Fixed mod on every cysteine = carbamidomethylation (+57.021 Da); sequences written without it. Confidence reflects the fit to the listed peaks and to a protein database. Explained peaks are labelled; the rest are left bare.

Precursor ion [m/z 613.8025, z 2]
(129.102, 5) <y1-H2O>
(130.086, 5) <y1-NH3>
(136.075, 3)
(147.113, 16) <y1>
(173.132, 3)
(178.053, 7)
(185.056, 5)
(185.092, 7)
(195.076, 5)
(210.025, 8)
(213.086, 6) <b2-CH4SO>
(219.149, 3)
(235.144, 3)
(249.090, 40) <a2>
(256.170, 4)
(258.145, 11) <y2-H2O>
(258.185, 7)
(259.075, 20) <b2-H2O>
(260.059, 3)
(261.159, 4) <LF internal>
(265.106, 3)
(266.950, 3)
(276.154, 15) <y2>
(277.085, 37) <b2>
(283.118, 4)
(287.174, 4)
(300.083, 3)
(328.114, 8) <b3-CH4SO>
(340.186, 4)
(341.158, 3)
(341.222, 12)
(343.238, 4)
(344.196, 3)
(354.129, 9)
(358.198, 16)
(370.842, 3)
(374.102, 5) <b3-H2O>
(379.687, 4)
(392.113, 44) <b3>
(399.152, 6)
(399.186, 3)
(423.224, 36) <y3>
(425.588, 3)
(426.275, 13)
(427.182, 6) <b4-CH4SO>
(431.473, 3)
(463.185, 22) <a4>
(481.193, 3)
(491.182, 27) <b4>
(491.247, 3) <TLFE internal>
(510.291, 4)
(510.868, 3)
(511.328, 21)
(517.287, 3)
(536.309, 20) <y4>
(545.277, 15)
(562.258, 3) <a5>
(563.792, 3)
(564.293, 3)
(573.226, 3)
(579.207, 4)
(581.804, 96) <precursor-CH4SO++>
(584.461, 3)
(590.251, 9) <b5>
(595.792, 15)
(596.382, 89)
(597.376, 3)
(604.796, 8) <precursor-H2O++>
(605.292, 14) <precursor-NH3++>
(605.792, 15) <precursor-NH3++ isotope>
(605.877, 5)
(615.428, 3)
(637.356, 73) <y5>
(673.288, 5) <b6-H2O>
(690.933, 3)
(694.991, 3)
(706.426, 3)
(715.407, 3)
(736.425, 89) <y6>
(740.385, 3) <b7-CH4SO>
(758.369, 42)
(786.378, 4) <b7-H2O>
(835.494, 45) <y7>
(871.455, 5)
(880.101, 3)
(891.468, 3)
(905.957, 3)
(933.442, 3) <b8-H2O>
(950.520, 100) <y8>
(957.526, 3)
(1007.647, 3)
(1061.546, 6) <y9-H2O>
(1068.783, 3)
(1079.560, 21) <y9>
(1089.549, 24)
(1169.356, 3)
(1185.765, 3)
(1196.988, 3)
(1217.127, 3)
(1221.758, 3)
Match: M(+15.99)EDVVTLFEK
Probability: 99%
Modifications: oxidation on M1
Chemical formula: C54H87N11O19S
Calculated mass: 1225.5900 Da
Explained intensity: 65%
Cleavages seen: 9 of 9
Measured neutral mass: 1225.590 Da

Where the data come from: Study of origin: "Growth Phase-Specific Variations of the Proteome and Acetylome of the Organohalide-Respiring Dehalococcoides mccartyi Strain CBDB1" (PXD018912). In terms of species, the sample is from Dehalococcoides mccartyi CBDB1. Sample details: strain: CBDB1; material: cells; medium: carbonate-buffered synthetic medium with acetate, hydrogen and 1,2,3-trichlorobenzene. Proteolytic enzyme: trypsin.